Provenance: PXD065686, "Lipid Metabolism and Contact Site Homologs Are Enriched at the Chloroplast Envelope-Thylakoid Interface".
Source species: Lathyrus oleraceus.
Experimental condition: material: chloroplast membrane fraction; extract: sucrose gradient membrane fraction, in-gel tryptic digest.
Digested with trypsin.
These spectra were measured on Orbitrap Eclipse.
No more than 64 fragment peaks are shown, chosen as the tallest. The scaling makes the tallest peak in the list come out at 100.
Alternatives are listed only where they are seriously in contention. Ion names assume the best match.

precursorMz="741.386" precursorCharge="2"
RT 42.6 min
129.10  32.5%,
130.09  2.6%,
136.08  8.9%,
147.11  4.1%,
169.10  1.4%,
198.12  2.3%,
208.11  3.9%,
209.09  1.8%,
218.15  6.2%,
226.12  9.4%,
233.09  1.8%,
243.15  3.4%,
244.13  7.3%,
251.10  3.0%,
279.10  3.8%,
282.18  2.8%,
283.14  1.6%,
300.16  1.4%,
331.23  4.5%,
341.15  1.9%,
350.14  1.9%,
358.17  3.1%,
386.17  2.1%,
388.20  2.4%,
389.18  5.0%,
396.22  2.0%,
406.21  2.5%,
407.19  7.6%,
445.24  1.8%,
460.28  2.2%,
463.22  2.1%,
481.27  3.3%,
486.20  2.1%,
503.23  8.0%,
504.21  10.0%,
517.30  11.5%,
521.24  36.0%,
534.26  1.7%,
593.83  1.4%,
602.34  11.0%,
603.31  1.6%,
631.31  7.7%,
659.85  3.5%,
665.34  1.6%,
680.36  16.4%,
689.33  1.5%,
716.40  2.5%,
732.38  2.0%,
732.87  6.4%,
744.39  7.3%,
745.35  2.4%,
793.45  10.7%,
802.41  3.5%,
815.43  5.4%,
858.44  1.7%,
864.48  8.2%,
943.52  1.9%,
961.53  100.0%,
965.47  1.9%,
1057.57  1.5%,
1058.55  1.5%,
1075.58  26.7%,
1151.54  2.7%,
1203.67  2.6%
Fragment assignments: y1-H2O (129.10), y1-NH3 (130.09), immonium Y (136.08), y1 (147.11), internal PA (169.10), y2 (218.15), internal KN (243.15), internal DK (244.13), a2 (251.10), b2 (279.10), internal PAL (282.18), internal NPA (283.14), internal GEL (300.16), y3 (331.23), internal YGE (350.14), internal DKN (358.17), b3-H2O (389.18), internal NPAL (396.22), b3 (407.19), internal PALY (445.24), y4 (460.28), internal LYGE (463.22), y9²⁺ (481.27), b4-H2O (503.23), b4-NH3 (504.21), y5 (517.30), b4 (521.24), y11-NH3²⁺ (593.83), y11²⁺ (602.34), internal PALYGE (631.31), y12²⁺ (659.85), y6 (680.36), b6 (689.33), precursor-H2O²⁺ (732.38), precursor-NH3²⁺ (732.87), y7 (793.45), b7 (802.41), y8 (864.48), y9-H2O (943.52), y9 (961.53), b8 (965.47), y10-H2O (1057.57), y10-NH3 (1058.55), y10 (1075.58), b10 (1151.54), y11 (1203.67)
Top candidate: YDKNPALYGELAK (near certain)
Mods: none
Molecular formula: C68H104N16O21
Bonds covered: 12 of 12
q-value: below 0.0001
Precursor neutral mass: 1480.757 Da
Stretches of unproven order: none